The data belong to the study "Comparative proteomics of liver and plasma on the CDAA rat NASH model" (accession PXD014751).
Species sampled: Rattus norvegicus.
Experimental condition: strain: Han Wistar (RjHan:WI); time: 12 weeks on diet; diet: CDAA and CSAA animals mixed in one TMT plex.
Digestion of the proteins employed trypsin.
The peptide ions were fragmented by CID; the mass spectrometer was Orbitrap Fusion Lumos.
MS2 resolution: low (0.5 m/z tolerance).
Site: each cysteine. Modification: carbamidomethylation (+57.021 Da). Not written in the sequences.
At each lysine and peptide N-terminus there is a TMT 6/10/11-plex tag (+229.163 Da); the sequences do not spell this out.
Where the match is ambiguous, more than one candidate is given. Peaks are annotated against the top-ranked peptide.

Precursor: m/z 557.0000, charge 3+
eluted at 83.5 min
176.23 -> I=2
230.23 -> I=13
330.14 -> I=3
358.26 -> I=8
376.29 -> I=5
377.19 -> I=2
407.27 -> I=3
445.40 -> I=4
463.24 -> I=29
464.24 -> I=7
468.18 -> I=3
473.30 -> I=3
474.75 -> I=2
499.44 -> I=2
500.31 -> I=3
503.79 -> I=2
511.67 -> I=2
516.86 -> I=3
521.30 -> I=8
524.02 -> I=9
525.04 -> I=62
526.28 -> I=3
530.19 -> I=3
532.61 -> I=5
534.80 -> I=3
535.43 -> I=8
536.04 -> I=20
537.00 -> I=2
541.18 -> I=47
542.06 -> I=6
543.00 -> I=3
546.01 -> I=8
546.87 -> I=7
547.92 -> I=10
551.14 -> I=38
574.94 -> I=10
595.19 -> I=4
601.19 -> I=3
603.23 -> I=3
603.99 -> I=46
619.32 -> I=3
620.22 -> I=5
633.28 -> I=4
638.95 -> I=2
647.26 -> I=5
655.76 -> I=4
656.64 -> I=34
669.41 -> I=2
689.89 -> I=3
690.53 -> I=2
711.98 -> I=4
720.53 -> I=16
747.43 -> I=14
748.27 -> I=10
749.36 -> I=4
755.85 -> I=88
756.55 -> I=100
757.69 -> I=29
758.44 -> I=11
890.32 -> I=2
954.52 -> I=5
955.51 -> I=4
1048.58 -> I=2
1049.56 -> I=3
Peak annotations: 525.04 y5++; 603.99 b6++; 551.14 p-H2O+++; 656.64 y7++; 463.24 y2; 574.94 y6++; 358.26 b1; 521.30 b2; 464.24 y2 M+1; 620.22 b3; 376.29 y1; 445.40 y2-H2O; 1049.56 y5; 330.14 a1
Best match: QYVNKDSK
Certainty: confident
Modified residues: only the fixed ones | Intensity explained: 35% | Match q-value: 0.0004 | Observed mass: 1667.978 Da